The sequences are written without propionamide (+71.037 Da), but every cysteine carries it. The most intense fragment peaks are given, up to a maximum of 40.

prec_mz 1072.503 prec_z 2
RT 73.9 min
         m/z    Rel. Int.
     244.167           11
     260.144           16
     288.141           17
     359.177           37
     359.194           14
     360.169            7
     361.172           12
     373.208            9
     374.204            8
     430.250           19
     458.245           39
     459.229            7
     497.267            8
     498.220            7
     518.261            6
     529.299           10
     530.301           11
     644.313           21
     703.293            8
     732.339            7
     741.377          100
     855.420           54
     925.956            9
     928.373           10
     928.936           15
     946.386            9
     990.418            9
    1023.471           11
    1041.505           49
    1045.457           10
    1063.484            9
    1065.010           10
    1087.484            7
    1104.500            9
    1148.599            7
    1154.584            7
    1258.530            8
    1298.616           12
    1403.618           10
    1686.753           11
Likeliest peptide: CIAVGESDGSIWNPDGIDPK [very high]
Modified residues: only the fixed ones | Elemental formula: C92H142N24O33S | Bond coverage: 12 of 19 | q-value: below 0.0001 | Order not fixed by the main ion series: C1-I2, G5-E6, S7-D8, G9-S10, P14-D15, G16-I17, P19-K20
Interpreted peaks: y7 = 741.377; y8 = 855.420; y9 = 1041.505; b4 = 458.245; b3 = 359.177; b6 = 644.313; a4 = 430.250; b2 = 288.141; a2 = 260.144; y18 2+ = 928.936; y3 = 359.194; y12 = 1298.616; y9-H2O = 1023.471; y2 = 244.167; y16 = 1686.753; y5 = 529.299; b13 = 1403.618; prec-H2O 2+ = 1063.484; b10 = 990.418; internal PDGID = 498.220; y10 = 1154.584

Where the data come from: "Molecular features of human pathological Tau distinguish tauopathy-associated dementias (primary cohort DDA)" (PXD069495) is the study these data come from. Sample: Homo sapiens. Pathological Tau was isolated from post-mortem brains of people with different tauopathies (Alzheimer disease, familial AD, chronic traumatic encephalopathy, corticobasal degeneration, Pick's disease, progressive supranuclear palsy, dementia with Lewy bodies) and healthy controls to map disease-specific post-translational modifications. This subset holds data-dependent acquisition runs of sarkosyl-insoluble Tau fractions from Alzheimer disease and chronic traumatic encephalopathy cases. Recorded for this sample: material: cerebral cortex; clinical group: Alzheimer disease; extract: sarkosyl-insoluble fraction. Proteolysis: trypsin. The measurements were made on timsTOF Pro.